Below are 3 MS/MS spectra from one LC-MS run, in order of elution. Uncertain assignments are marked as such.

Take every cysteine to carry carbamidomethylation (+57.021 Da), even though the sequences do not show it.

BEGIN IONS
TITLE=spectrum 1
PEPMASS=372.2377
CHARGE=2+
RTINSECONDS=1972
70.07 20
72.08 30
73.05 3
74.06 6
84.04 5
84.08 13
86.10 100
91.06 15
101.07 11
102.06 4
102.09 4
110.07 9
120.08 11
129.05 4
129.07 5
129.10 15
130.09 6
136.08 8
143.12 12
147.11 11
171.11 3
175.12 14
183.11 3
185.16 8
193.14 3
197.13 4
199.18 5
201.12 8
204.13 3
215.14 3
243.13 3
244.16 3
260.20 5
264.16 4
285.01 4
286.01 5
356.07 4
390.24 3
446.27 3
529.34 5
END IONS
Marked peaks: none made
Sequence: none found

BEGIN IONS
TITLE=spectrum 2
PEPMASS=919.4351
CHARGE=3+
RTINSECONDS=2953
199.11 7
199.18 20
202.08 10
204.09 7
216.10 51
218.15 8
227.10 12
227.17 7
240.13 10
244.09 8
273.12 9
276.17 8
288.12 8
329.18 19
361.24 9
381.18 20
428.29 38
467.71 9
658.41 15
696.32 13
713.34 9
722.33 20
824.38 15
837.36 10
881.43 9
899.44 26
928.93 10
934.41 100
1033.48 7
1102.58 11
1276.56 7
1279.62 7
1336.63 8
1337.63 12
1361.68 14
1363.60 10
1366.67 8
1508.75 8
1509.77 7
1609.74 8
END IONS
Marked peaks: none made
Sequence: unassigned

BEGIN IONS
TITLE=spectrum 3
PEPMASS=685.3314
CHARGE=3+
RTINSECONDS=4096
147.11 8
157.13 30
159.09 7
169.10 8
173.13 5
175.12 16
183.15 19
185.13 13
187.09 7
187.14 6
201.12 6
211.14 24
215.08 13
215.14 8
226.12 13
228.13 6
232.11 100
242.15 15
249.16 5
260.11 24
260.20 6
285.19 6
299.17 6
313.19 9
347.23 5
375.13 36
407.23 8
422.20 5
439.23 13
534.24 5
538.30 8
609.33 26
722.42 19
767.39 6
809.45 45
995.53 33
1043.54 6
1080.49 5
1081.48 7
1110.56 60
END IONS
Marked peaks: none made
Sequence: unassigned
Several fragments fit a peptide of similar m/z: CVDWSIAVYTR, charge 2, m/z 685.33; its peaks: y1 175.12, b2 260.11, b3 375.13, y3 439.23, y4 538.30, y5 609.33, y6 722.42, y7 809.45, y8 995.53, y9 1110.56

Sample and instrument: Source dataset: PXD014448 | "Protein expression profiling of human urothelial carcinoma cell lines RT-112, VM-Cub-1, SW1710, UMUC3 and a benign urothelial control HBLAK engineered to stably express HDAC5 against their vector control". The sample derives from Homo sapiens. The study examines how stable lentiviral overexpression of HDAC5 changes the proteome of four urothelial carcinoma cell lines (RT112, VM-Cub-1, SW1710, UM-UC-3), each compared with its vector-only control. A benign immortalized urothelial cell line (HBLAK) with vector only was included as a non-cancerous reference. Cells lysed in urea/thiourea/CHAPS buffer, proteins stacked in acrylamide gel, in-gel trypsin digestion; label-free LC-MS on Ultimate 3000 RSLC with 2 h gradient and Q Exactive Plus, data-dependent top10; MaxQuant LFQ. The sample: strain: SW1710; material: cultured cells; genotype: empty vector control; health: urothelial carcinoma; medium: DMEM GlutaMAX with 10% fetal calf serum. The peptides result from digestion with trypsin. Fragmentation mode: HCD.